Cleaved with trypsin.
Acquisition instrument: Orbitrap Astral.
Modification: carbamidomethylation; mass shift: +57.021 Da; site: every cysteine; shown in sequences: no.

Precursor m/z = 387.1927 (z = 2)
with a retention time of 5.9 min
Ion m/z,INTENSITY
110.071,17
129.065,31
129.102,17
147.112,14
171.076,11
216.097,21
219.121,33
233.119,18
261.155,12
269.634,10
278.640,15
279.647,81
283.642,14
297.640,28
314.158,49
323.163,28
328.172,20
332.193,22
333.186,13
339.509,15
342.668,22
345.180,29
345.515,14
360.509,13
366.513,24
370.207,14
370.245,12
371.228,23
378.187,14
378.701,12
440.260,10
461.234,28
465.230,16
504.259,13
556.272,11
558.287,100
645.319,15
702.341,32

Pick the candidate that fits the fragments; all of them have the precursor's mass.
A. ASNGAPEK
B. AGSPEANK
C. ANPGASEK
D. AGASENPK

AGSPEANK (B). Looking at matched b and y ions, we get 2 for A, 11 for B, 2 for C and 5 for D.

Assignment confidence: 99%
Peak annotations:
y5: 558.287
y5++: 279.647
y6-H2O++: 314.158
y7: 702.341
b2: 129.065
y4: 461.234
y6++: 323.163
y7-H2O++: 342.668
y3: 332.193
b3: 216.097
y1-H2O: 129.102
y6: 645.319
parent-H2O++: 378.187
y1: 147.112
y2: 261.155